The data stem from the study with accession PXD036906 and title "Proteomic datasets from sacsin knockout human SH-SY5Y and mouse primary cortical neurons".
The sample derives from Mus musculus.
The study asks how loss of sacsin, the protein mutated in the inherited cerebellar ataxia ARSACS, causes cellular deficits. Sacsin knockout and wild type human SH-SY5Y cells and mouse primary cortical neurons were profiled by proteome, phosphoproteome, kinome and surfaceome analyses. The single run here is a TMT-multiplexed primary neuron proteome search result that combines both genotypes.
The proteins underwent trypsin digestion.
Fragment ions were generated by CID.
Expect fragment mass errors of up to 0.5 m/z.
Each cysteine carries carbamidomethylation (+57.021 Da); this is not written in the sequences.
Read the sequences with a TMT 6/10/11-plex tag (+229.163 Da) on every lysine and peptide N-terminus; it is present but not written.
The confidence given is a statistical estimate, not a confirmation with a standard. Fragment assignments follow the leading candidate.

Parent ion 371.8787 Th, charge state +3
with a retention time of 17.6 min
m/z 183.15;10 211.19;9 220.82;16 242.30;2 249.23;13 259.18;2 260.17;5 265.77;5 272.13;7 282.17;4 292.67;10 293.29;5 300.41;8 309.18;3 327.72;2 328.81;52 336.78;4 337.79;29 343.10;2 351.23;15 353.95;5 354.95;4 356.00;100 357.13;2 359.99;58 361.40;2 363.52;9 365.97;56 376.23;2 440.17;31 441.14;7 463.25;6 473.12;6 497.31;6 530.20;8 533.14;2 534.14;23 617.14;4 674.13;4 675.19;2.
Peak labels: {"220.82": "y4 2+", "249.23": "y5 2+", "259.18": "a1", "272.13": "y2", "292.67": "y6 2+", "309.18": "b5 2+", "328.81": "b6-H2O 2+", "337.79": "b6 2+", "365.97": "prec-H2O 3+", "440.17": "y4", "441.14": "y4 M+1", "497.31": "y5", "530.20": "b4", "617.14": "b5"}
Proposed peptide: GAATSGPAPR (99%)
Mods: only the fixed ones
Elemental formula: C44[13C]4H81N14[15N]O15
Calculated mass: 1112.6141 Da
Precursor mass error: +0.1 ppm
Bond coverage: 4 of 9
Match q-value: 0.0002
Source protein: N-acylneuraminate cytidylyltransferase (Cmas, A0A0R4J0B4)
Residues: 7-16
Residues whose order the peaks leave open: G1-T4, P7-A8, P9-R10